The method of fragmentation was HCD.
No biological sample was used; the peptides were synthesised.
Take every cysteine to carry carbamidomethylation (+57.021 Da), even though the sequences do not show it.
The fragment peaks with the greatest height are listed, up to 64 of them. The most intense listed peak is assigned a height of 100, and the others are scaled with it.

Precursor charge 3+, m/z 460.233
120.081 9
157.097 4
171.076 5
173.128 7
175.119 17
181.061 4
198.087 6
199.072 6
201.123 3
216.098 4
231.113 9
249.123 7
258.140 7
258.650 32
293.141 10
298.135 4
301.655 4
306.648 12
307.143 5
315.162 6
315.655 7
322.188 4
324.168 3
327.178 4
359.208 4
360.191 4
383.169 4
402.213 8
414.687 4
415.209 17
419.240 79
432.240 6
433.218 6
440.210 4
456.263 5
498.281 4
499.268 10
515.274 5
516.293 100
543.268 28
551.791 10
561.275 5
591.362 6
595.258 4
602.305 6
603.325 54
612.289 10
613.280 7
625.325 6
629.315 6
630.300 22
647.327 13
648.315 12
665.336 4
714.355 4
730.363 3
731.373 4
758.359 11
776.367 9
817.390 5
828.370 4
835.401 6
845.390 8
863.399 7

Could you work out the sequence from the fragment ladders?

In neutral form, the 3+ precursor at m/z 460.233 has a mass of 1377.677 Da.

We read the y series from the C-terminus, starting from water plus a proton (19.018):
y1 175.119: +156.101 = R
y2 322.188: +147.069 = F
y3 419.240: +97.052 = P
y4 516.293: +97.053 = P
y5 603.325: +87.032 = S
MH+ exceeds the last y ion by 775.36, corresponding to a gap, not read here

b ions: N-terminus first, starting mass one proton (1.007):
b(n) 433.218: +432.211 = a gap, not read here
b(n) 561.275: +128.057 = Q
b(n) 648.315: +87.040 = S
b(n) 776.367: +128.052 = Q
b(n) 863.399: +87.032 = S

What the steps support is (432.211 Da)QSQSPPFR; they leave the rest open.

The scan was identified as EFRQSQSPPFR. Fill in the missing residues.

432.211 Da is EFR, whose residues add up to 432.212.
Total: 1377.679 Da calculated, 1377.677 Da from the precursor.

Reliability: 99%
Peak labels:
* 120.08 = immonium F
* 175.12 = y1
* 198.09 = QS-H2O internal
* 216.10 = QS internal
* 249.12 = a2
* 258.65 = y4^2+
* 315.66 = b5-H2O^2+
* 322.19 = y2
* 402.21 = y3-NH3
* 415.21 = b3-H2O
* 419.24 = y3
* 433.22 = b3
* 498.28 = y4-H2O
* 499.27 = y4-NH3
* 516.29 = y4
* 543.27 = b4-H2O
* 551.79 = y9^2+
* 561.28 = b4
* 603.33 = y5
* 625.33 = y10^2+
* 630.30 = b5-H2O
* 648.32 = b5
* 714.36 = y6-NH3
* 758.36 = b6-H2O
* 776.37 = b6
* 835.40 = a7
* 845.39 = b7-H2O
* 863.40 = b7